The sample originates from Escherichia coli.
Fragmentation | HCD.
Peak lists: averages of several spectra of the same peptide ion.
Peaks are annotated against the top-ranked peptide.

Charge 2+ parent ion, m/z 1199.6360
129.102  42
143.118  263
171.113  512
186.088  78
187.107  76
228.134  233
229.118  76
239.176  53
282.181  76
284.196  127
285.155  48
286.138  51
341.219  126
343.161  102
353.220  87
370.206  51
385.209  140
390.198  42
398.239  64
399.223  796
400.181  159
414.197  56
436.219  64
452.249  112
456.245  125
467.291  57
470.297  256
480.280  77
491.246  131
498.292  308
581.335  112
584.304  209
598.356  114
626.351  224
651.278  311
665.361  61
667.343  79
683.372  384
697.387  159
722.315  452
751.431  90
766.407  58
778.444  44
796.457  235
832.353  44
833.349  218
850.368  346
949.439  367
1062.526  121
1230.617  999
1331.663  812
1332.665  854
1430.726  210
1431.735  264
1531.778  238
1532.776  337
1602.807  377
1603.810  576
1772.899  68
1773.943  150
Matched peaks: 390.198 [y_3]; 491.246 [y_4]; 651.278 [y_5]; 722.315 [y_6]; 850.368 [y_7]; 949.439 [y_8]; 1062.526 [y_9]; 1230.617 [y_11]; 1331.663 [y_12]; 1430.726 [y_13]; 1531.778 [y_14]; 1602.807 [y_15]; 171.113 [b_2]; 284.196 [b_3]; 399.223 [b_4]; 498.292 [b_5]; 626.351 [b_6]; 683.372 [b_7]; 796.457 [b_8]; 129.102 [y_1-18]; 832.353 [y_7-18]; 833.349 [y_7-17]; 480.280 [b_5-18]; 665.361 [b_7-18]; 778.444 [b_8-18]; 143.118 [a_2]; 470.297 [a_5]; 598.356 [a_6]; 186.088 [int QG]; 228.134 [int VQ]; 229.118 [int LD]; 282.181 [int PAI]; 285.155 [int VQG]; 341.219 [int IVQ]; 343.161 [int DVQ]; 370.206 [int QGIA]; 398.239 [int VQGI]; 400.181 [int DVQG]; 456.245 [int LDVQ]; 1332.665 [y_12 M+1]; 1431.735 [y_13 M+1]; 1532.776 [y_14 M+1]; 1603.810 [y_15 M+1]
Matches:
* AVLDVQGIATVTPAIVQAC(cam)TQDK, very high
Modifications: carbamidomethylation on C19
Molecular formula: C103H176N28O35S
Calculated monoisotopic mass: 2397.2574 Da
Intensity explained: 87%
Bond coverage: 18 of 22
Species: Escherichia coli
Order not shown by the fragments: A1-V2, P13-A14, Q21-K23